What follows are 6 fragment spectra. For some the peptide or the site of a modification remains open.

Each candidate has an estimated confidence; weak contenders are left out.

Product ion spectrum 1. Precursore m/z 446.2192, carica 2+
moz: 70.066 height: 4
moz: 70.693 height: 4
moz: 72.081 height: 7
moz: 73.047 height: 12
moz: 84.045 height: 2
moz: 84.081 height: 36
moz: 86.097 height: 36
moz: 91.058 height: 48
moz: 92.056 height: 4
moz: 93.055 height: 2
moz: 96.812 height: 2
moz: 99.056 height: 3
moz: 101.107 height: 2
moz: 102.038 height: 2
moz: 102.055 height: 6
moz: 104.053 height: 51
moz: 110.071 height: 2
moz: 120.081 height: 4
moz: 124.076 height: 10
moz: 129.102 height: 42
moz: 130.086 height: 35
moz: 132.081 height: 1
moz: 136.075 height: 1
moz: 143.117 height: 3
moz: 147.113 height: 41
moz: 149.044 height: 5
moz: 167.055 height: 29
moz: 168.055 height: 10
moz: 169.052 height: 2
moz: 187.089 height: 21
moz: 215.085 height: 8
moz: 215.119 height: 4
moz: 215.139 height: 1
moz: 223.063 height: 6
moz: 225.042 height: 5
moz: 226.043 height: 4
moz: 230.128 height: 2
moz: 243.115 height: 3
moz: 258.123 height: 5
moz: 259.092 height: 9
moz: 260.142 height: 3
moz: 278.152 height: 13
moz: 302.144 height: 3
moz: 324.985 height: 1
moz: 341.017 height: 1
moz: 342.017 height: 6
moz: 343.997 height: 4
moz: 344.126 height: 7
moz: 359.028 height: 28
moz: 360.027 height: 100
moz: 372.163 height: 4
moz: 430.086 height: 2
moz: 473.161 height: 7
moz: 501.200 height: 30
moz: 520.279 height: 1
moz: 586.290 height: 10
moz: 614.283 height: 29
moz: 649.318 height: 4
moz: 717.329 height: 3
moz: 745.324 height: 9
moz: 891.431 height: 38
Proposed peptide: M(ox)LE(-h2o)EIMK - 0.65
Labelled peaks:
moz: 70.066 height: 4 ann: unknown
moz: 70.693 height: 4 ann: unknown
moz: 72.081 height: 7 ann: unknown
moz: 73.047 height: 12 ann: unknown
moz: 84.045 height: 2 ann: imm(E-H2O)
moz: 84.081 height: 36 ann: imm(K-NH3)
moz: 86.097 height: 36 ann: imm(L/I)
moz: 91.058 height: 48 ann: unknown
moz: 92.056 height: 4 ann: unknown
moz: 93.055 height: 2 ann: unknown
moz: 96.812 height: 2 ann: unknown
moz: 99.056 height: 3 ann: unknown
moz: 101.107 height: 2 ann: imm(K)
moz: 102.038 height: 2 ann: unknown
moz: 102.055 height: 6 ann: imm(E)
moz: 104.053 height: 51 ann: imm(M)
moz: 110.071 height: 2 ann: unknown
moz: 120.081 height: 4 ann: unknown
moz: 124.076 height: 10 ann: unknown
moz: 129.102 height: 42 ann: y1-H2O
moz: 130.086 height: 35 ann: y1-NH3
moz: 132.081 height: 1 ann: unknown
moz: 136.075 height: 1 ann: unknown
moz: 143.117 height: 3 ann: unknown
moz: 147.113 height: 41 ann: y1
moz: 149.044 height: 5 ann: unknown
moz: 167.055 height: 29 ann: unknown
moz: 168.055 height: 10 ann: unknown
moz: 169.052 height: 2 ann: unknown
moz: 187.089 height: 21 ann: unknown
moz: 215.085 height: 8 ann: unknown
moz: 215.119 height: 4 ann: unknown
moz: 215.139 height: 1 ann: unknown
moz: 223.063 height: 6 ann: unknown
moz: 225.042 height: 5 ann: unknown
moz: 226.043 height: 4 ann: unknown
moz: 230.128 height: 2 ann: unknown
moz: 243.115 height: 3 ann: b2-H2O
moz: 258.123 height: 5 ann: unknown
moz: 259.092 height: 9 ann: unknown
moz: 260.142 height: 3 ann: y2-H2O
moz: 278.152 height: 13 ann: y2
moz: 302.144 height: 3 ann: unknown
moz: 324.985 height: 1 ann: unknown
moz: 341.017 height: 1 ann: unknown
moz: 342.017 height: 6 ann: unknown
moz: 343.997 height: 4 ann: unknown
moz: 344.126 height: 7 ann: unknown
moz: 359.028 height: 28 ann: unknown
moz: 360.027 height: 100 ann: unknown
moz: 372.163 height: 4 ann: unknown
moz: 430.086 height: 2 ann: unknown
moz: 473.161 height: 7 ann: unknown
moz: 501.200 height: 30 ann: b4
moz: 520.279 height: 1 ann: y4
moz: 586.290 height: 10 ann: a5
moz: 614.283 height: 29 ann: b5
moz: 649.318 height: 4 ann: unknown
moz: 717.329 height: 3 ann: a6
moz: 745.324 height: 9 ann: b6
moz: 891.431 height: 38 ann: parent

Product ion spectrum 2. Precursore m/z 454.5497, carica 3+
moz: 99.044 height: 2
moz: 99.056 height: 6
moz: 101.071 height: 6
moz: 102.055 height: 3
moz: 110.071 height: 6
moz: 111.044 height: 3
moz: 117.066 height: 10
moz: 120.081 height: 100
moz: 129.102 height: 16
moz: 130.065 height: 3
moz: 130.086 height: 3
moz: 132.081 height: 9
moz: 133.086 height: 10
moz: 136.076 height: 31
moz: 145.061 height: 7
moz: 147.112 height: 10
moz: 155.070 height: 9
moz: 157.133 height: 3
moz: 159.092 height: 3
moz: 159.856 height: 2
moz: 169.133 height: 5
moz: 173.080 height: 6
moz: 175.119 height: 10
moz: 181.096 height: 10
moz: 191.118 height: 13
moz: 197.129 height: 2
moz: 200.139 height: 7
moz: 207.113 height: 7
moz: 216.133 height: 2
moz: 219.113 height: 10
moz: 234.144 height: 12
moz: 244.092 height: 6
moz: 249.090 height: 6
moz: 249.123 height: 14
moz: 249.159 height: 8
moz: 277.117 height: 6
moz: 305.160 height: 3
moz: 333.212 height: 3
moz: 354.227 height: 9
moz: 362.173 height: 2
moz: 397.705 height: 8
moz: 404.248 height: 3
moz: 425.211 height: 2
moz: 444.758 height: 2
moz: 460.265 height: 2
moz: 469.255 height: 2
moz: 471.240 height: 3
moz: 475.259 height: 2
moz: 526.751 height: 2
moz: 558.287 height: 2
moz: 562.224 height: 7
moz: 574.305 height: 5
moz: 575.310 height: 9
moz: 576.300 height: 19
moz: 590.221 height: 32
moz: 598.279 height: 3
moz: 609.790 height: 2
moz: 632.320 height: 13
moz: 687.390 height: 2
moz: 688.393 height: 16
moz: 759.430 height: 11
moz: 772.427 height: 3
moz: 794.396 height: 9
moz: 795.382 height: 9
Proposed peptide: GSFEFPVGDAVSK, carrying a sodium ion in place of a proton (+21.982 Da) at an undetermined site - 0.75
Labelled peaks:
moz: 99.044 height: 2 ann: unknown
moz: 99.056 height: 6 ann: unknown
moz: 101.071 height: 6 ann: unknown
moz: 102.055 height: 3 ann: imm(E)
moz: 110.071 height: 6 ann: unknown
moz: 111.044 height: 3 ann: unknown
moz: 117.066 height: 10 ann: a2
moz: 120.081 height: 100 ann: imm(F)
moz: 129.102 height: 16 ann: y1-H2O
moz: 130.065 height: 3 ann: unknown
moz: 130.086 height: 3 ann: y1-NH3
moz: 132.081 height: 9 ann: unknown
moz: 133.086 height: 10 ann: unknown
moz: 136.076 height: 31 ann: unknown
moz: 145.061 height: 7 ann: b2
moz: 147.112 height: 10 ann: y1
moz: 155.070 height: 9 ann: unknown
moz: 157.133 height: 3 ann: unknown
moz: 159.092 height: 3 ann: unknown
moz: 159.856 height: 2 ann: unknown
moz: 169.133 height: 5 ann: unknown
moz: 173.080 height: 6 ann: unknown
moz: 175.119 height: 10 ann: unknown
moz: 181.096 height: 10 ann: unknown
moz: 191.118 height: 13 ann: unknown
moz: 197.129 height: 2 ann: unknown
moz: 200.139 height: 7 ann: unknown
moz: 207.113 height: 7 ann: unknown
moz: 216.133 height: 2 ann: y2-H2O
moz: 219.113 height: 10 ann: unknown
moz: 234.144 height: 12 ann: y2
moz: 244.092 height: 6 ann: unknown
moz: 249.090 height: 6 ann: unknown
moz: 249.123 height: 14 ann: unknown
moz: 249.159 height: 8 ann: unknown
moz: 277.117 height: 6 ann: unknown
moz: 305.160 height: 3 ann: unknown
moz: 333.212 height: 3 ann: y3
moz: 354.227 height: 9 ann: unknown
moz: 362.173 height: 2 ann: unknown
moz: 397.705 height: 8 ann: y8^2+
moz: 404.248 height: 3 ann: y4
moz: 425.211 height: 2 ann: unknown
moz: 444.758 height: 2 ann: unknown
moz: 460.265 height: 2 ann: unknown
moz: 469.255 height: 2 ann: unknown
moz: 471.240 height: 3 ann: y9^2+
moz: 475.259 height: 2 ann: unknown
moz: 526.751 height: 2 ann: y10-H2O^2+
moz: 558.287 height: 2 ann: unknown
moz: 562.224 height: 7 ann: unknown
moz: 574.305 height: 5 ann: unknown
moz: 575.310 height: 9 ann: unknown
moz: 576.300 height: 19 ann: unknown
moz: 590.221 height: 32 ann: unknown
moz: 598.279 height: 3 ann: y6
moz: 609.790 height: 2 ann: unknown
moz: 632.320 height: 13 ann: unknown
moz: 687.390 height: 2 ann: unknown
moz: 688.393 height: 16 ann: unknown
moz: 759.430 height: 11 ann: unknown
moz: 772.427 height: 3 ann: unknown
moz: 794.396 height: 9 ann: y8
moz: 795.382 height: 9 ann: unknown

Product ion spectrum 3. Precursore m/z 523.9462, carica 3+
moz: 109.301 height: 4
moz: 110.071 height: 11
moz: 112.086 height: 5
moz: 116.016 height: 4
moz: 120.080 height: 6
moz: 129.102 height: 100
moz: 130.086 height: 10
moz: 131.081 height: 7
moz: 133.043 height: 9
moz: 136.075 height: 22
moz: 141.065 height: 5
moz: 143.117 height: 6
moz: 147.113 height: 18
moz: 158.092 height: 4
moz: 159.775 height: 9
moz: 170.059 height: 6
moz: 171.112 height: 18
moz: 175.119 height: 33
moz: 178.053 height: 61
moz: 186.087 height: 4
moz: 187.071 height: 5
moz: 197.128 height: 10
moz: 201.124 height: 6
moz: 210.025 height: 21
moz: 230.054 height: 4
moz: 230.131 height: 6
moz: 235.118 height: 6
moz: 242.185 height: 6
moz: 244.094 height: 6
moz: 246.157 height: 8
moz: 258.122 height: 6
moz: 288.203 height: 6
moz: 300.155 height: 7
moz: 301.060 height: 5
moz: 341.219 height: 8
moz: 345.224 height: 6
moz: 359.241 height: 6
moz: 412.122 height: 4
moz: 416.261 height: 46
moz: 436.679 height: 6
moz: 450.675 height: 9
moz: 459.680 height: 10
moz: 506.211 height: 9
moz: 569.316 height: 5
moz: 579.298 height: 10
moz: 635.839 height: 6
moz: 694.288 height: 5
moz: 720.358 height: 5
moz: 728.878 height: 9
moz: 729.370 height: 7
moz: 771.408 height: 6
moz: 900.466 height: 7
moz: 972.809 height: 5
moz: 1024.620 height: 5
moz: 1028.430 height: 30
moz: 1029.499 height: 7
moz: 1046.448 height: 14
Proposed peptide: IGEIKEETTSH(cam)LR - 0.70
Labelled peaks:
moz: 109.301 height: 4 ann: unknown
moz: 110.071 height: 11 ann: imm(H)
moz: 112.086 height: 5 ann: imm(R-NH3)
moz: 116.016 height: 4 ann: unknown
moz: 120.080 height: 6 ann: unknown
moz: 129.102 height: 100 ann: unknown
moz: 130.086 height: 10 ann: unknown
moz: 131.081 height: 7 ann: unknown
moz: 133.043 height: 9 ann: unknown
moz: 136.075 height: 22 ann: unknown
moz: 141.065 height: 5 ann: unknown
moz: 143.117 height: 6 ann: a2
moz: 147.113 height: 18 ann: unknown
moz: 158.092 height: 4 ann: y1-NH3
moz: 159.775 height: 9 ann: unknown
moz: 170.059 height: 6 ann: unknown
moz: 171.112 height: 18 ann: b2
moz: 175.119 height: 33 ann: y1
moz: 178.053 height: 61 ann: unknown
moz: 186.087 height: 4 ann: unknown
moz: 187.071 height: 5 ann: unknown
moz: 197.128 height: 10 ann: unknown
moz: 201.124 height: 6 ann: unknown
moz: 210.025 height: 21 ann: unknown
moz: 230.054 height: 4 ann: unknown
moz: 230.131 height: 6 ann: unknown
moz: 235.118 height: 6 ann: unknown
moz: 242.185 height: 6 ann: unknown
moz: 244.094 height: 6 ann: unknown
moz: 246.157 height: 8 ann: unknown
moz: 258.122 height: 6 ann: unknown
moz: 288.203 height: 6 ann: y2
moz: 300.155 height: 7 ann: b3
moz: 301.060 height: 5 ann: unknown
moz: 341.219 height: 8 ann: unknown
moz: 345.224 height: 6 ann: unknown
moz: 359.241 height: 6 ann: unknown
moz: 412.122 height: 4 ann: unknown
moz: 416.261 height: 46 ann: unknown
moz: 436.679 height: 6 ann: unknown
moz: 450.675 height: 9 ann: unknown
moz: 459.680 height: 10 ann: unknown
moz: 506.211 height: 9 ann: unknown
moz: 569.316 height: 5 ann: y4
moz: 579.298 height: 10 ann: y9^2+
moz: 635.839 height: 6 ann: y10^2+
moz: 694.288 height: 5 ann: unknown
moz: 720.358 height: 5 ann: y12-NH3^2+
moz: 728.878 height: 9 ann: y12^2+
moz: 729.370 height: 7 ann: unknown
moz: 771.408 height: 6 ann: y6
moz: 900.466 height: 7 ann: b8
moz: 972.809 height: 5 ann: unknown
moz: 1024.620 height: 5 ann: unknown
moz: 1028.430 height: 30 ann: unknown
moz: 1029.499 height: 7 ann: y8
moz: 1046.448 height: 14 ann: unknown

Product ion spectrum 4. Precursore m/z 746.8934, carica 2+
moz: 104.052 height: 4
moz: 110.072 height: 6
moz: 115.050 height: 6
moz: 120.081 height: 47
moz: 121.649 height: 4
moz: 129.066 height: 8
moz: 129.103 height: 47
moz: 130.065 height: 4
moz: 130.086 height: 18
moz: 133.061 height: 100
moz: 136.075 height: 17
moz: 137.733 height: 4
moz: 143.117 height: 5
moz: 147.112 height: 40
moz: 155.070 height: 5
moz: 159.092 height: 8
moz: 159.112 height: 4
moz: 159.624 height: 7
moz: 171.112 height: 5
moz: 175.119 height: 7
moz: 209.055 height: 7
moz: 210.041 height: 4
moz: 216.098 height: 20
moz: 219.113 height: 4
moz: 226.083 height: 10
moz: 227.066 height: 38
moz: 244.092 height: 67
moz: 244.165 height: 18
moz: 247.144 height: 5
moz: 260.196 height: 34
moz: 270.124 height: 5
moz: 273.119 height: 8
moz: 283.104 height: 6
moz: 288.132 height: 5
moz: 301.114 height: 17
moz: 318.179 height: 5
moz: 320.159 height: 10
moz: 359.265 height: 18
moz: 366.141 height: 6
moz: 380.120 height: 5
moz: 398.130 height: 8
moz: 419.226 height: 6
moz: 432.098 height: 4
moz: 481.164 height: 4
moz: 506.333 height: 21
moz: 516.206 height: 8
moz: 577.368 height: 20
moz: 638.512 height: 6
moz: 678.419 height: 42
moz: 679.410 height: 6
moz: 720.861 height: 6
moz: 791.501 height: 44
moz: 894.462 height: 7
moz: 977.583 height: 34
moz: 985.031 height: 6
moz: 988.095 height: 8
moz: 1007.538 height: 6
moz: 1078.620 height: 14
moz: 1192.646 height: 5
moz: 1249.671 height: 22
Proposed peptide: N(deam)QGNTWLTAFVLK - 0.65; NQ(deam)GNTWLTAFVLK - 0.35
Labelled peaks, assuming the first:
moz: 104.052 height: 4 ann: unknown
moz: 110.072 height: 6 ann: unknown
moz: 115.050 height: 6 ann: unknown
moz: 120.081 height: 47 ann: imm(F)
moz: 121.649 height: 4 ann: unknown
moz: 129.066 height: 8 ann: unknown
moz: 129.103 height: 47 ann: y1-H2O
moz: 130.065 height: 4 ann: unknown
moz: 130.086 height: 18 ann: y1-NH3
moz: 133.061 height: 100 ann: unknown
moz: 136.075 height: 17 ann: unknown
moz: 137.733 height: 4 ann: unknown
moz: 143.117 height: 5 ann: unknown
moz: 147.112 height: 40 ann: y1
moz: 155.070 height: 5 ann: unknown
moz: 159.092 height: 8 ann: imm(W)
moz: 159.112 height: 4 ann: unknown
moz: 159.624 height: 7 ann: unknown
moz: 171.112 height: 5 ann: unknown
moz: 175.119 height: 7 ann: unknown
moz: 209.055 height: 7 ann: unknown
moz: 210.041 height: 4 ann: unknown
moz: 216.098 height: 20 ann: a2
moz: 219.113 height: 4 ann: int AF
moz: 226.083 height: 10 ann: b2-H2O
moz: 227.066 height: 38 ann: b2-NH3
moz: 244.092 height: 67 ann: b2
moz: 244.165 height: 18 ann: unknown
moz: 247.144 height: 5 ann: int FV
moz: 260.196 height: 34 ann: y2
moz: 270.124 height: 5 ann: int TW-H2O
moz: 273.119 height: 8 ann: a3
moz: 283.104 height: 6 ann: b3-H2O
moz: 288.132 height: 5 ann: int TW
moz: 301.114 height: 17 ann: b3
moz: 318.179 height: 5 ann: int AFV
moz: 320.159 height: 10 ann: int TAF
moz: 359.265 height: 18 ann: y3
moz: 366.141 height: 6 ann: unknown
moz: 380.120 height: 5 ann: unknown
moz: 398.130 height: 8 ann: b4-NH3
moz: 419.226 height: 6 ann: int TAFV
moz: 432.098 height: 4 ann: unknown
moz: 481.164 height: 4 ann: unknown
moz: 506.333 height: 21 ann: y4
moz: 516.206 height: 8 ann: b5
moz: 577.368 height: 20 ann: y5
moz: 638.512 height: 6 ann: unknown
moz: 678.419 height: 42 ann: y6
moz: 679.410 height: 6 ann: unknown
moz: 720.861 height: 6 ann: unknown
moz: 791.501 height: 44 ann: y7
moz: 894.462 height: 7 ann: unknown
moz: 977.583 height: 34 ann: y8
moz: 985.031 height: 6 ann: unknown
moz: 988.095 height: 8 ann: unknown
moz: 1007.538 height: 6 ann: unknown
moz: 1078.620 height: 14 ann: y9
moz: 1192.646 height: 5 ann: unknown
moz: 1249.671 height: 22 ann: unknown

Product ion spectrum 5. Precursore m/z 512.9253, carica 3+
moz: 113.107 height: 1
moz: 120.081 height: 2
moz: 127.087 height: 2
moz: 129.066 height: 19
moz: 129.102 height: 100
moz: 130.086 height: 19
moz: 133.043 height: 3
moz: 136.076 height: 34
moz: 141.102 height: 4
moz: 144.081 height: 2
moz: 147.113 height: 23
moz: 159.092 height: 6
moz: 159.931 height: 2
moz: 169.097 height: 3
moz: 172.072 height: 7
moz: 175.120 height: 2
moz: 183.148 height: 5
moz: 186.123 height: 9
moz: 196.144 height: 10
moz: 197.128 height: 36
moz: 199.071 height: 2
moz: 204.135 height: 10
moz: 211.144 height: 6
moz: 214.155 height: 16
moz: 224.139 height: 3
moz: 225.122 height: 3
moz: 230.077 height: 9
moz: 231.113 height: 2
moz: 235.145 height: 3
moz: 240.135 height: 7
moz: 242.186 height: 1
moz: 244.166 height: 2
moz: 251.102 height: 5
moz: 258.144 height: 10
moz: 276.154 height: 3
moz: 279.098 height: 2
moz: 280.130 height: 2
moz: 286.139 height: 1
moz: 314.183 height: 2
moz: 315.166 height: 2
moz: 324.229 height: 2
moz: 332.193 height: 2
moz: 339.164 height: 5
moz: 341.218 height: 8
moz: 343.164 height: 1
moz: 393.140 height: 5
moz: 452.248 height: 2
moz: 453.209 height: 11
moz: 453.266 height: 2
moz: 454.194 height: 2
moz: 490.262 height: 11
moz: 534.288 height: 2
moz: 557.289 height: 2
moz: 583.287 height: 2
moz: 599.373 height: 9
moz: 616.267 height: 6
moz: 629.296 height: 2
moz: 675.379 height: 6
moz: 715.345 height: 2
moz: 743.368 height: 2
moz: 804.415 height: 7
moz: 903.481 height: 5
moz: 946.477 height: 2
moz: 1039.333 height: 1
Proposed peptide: QINDYVEK(cam)GTQGK - 0.75
Labelled peaks:
moz: 113.107 height: 1 ann: unknown
moz: 120.081 height: 2 ann: unknown
moz: 127.087 height: 2 ann: unknown
moz: 129.066 height: 19 ann: unknown
moz: 129.102 height: 100 ann: y1-H2O
moz: 130.086 height: 19 ann: y1-NH3
moz: 133.043 height: 3 ann: unknown
moz: 136.076 height: 34 ann: imm(Y)
moz: 141.102 height: 4 ann: unknown
moz: 144.081 height: 2 ann: unknown
moz: 147.113 height: 23 ann: y1
moz: 159.092 height: 6 ann: unknown
moz: 159.931 height: 2 ann: unknown
moz: 169.097 height: 3 ann: unknown
moz: 172.072 height: 7 ann: unknown
moz: 175.120 height: 2 ann: unknown
moz: 183.148 height: 5 ann: unknown
moz: 186.123 height: 9 ann: y2-H2O
moz: 196.144 height: 10 ann: unknown
moz: 197.128 height: 36 ann: unknown
moz: 199.071 height: 2 ann: unknown
moz: 204.135 height: 10 ann: y2
moz: 211.144 height: 6 ann: unknown
moz: 214.155 height: 16 ann: a2
moz: 224.139 height: 3 ann: b2-H2O
moz: 225.122 height: 3 ann: b2-NH3
moz: 230.077 height: 9 ann: unknown
moz: 231.113 height: 2 ann: unknown
moz: 235.145 height: 3 ann: unknown
moz: 240.135 height: 7 ann: unknown
moz: 242.186 height: 1 ann: unknown
moz: 244.166 height: 2 ann: unknown
moz: 251.102 height: 5 ann: unknown
moz: 258.144 height: 10 ann: unknown
moz: 276.154 height: 3 ann: unknown
moz: 279.098 height: 2 ann: unknown
moz: 280.130 height: 2 ann: unknown
moz: 286.139 height: 1 ann: unknown
moz: 314.183 height: 2 ann: y3-H2O
moz: 315.166 height: 2 ann: y3-NH3
moz: 324.229 height: 2 ann: unknown
moz: 332.193 height: 2 ann: y3
moz: 339.164 height: 5 ann: b3-NH3
moz: 341.218 height: 8 ann: unknown
moz: 343.164 height: 1 ann: int IND
moz: 393.140 height: 5 ann: int NDY
moz: 452.248 height: 2 ann: y8^2+
moz: 453.209 height: 11 ann: b4-H2O
moz: 453.266 height: 2 ann: unknown
moz: 454.194 height: 2 ann: b4-NH3
moz: 490.262 height: 11 ann: y5
moz: 534.288 height: 2 ann: unknown
moz: 557.289 height: 2 ann: unknown
moz: 583.287 height: 2 ann: unknown
moz: 599.373 height: 9 ann: unknown
moz: 616.267 height: 6 ann: b5-H2O
moz: 629.296 height: 2 ann: unknown
moz: 675.379 height: 6 ann: y6
moz: 715.345 height: 2 ann: b6-H2O
moz: 743.368 height: 2 ann: unknown
moz: 804.415 height: 7 ann: y7
moz: 903.481 height: 5 ann: y8
moz: 946.477 height: 2 ann: unknown
moz: 1039.333 height: 1 ann: unknown

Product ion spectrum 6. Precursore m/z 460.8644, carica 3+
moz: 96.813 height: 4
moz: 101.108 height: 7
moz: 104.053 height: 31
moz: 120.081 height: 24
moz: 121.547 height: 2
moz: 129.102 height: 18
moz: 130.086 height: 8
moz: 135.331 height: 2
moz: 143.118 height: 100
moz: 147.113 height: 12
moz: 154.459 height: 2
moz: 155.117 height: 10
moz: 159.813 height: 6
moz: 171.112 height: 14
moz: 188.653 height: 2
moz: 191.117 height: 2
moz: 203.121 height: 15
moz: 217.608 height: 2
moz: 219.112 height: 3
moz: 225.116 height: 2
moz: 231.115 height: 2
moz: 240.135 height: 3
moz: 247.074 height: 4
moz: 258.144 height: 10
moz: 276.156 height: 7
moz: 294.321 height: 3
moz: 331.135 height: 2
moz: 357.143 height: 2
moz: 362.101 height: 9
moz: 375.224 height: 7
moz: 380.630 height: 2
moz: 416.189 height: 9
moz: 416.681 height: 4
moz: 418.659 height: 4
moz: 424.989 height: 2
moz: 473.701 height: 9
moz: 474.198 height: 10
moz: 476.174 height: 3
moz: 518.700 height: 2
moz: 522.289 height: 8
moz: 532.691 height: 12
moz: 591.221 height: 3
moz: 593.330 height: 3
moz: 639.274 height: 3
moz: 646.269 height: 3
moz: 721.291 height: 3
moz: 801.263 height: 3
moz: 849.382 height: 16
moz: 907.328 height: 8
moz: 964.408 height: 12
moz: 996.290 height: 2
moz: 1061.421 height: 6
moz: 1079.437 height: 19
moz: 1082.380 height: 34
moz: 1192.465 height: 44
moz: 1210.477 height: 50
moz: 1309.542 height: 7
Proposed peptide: AVMDDFAAFVEK + a calcium ion in place of two protons (+37.947 Da) (site open) - 0.90
Labelled peaks:
moz: 96.813 height: 4 ann: unknown
moz: 101.108 height: 7 ann: imm(K)
moz: 104.053 height: 31 ann: imm(M)
moz: 120.081 height: 24 ann: imm(F)
moz: 121.547 height: 2 ann: unknown
moz: 129.102 height: 18 ann: y1-H2O
moz: 130.086 height: 8 ann: y1-NH3
moz: 135.331 height: 2 ann: unknown
moz: 143.118 height: 100 ann: a2
moz: 147.113 height: 12 ann: y1
moz: 154.459 height: 2 ann: unknown
moz: 155.117 height: 10 ann: unknown
moz: 159.813 height: 6 ann: unknown
moz: 171.112 height: 14 ann: b2
moz: 188.653 height: 2 ann: unknown
moz: 191.117 height: 2 ann: int FA-CO
moz: 203.121 height: 15 ann: int VM-CO
moz: 217.608 height: 2 ann: unknown
moz: 219.112 height: 3 ann: int FA
moz: 225.116 height: 2 ann: unknown
moz: 231.115 height: 2 ann: int VM
moz: 240.135 height: 3 ann: unknown
moz: 247.074 height: 4 ann: int MD
moz: 258.144 height: 10 ann: y2-H2O
moz: 276.156 height: 7 ann: y2
moz: 294.321 height: 3 ann: unknown
moz: 331.135 height: 2 ann: unknown
moz: 357.143 height: 2 ann: unknown
moz: 362.101 height: 9 ann: unknown
moz: 375.224 height: 7 ann: y3
moz: 380.630 height: 2 ann: unknown
moz: 416.189 height: 9 ann: unknown
moz: 416.681 height: 4 ann: unknown
moz: 418.659 height: 4 ann: unknown
moz: 424.989 height: 2 ann: unknown
moz: 473.701 height: 9 ann: y8-H2O^2+
moz: 474.198 height: 10 ann: y8-NH3^2+
moz: 476.174 height: 3 ann: unknown
moz: 518.700 height: 2 ann: unknown
moz: 522.289 height: 8 ann: y4
moz: 532.691 height: 12 ann: unknown
moz: 591.221 height: 3 ann: unknown
moz: 593.330 height: 3 ann: y5
moz: 639.274 height: 3 ann: unknown
moz: 646.269 height: 3 ann: y11-H2O^2+
moz: 721.291 height: 3 ann: unknown
moz: 801.263 height: 3 ann: unknown
moz: 849.382 height: 16 ann: unknown
moz: 907.328 height: 8 ann: unknown
moz: 964.408 height: 12 ann: y8
moz: 996.290 height: 2 ann: unknown
moz: 1061.421 height: 6 ann: y9-H2O
moz: 1079.437 height: 19 ann: y9
moz: 1082.380 height: 34 ann: unknown
moz: 1192.465 height: 44 ann: y10-H2O
moz: 1210.477 height: 50 ann: y10
moz: 1309.542 height: 7 ann: y11

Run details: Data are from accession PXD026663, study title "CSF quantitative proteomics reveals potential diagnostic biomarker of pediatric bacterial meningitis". The sample derives from Homo sapiens. Peptides were generated by digestion with trypsin. The instrument used was Q Exactive. Charge deconvolution was applied to those fragments whose charge was readable.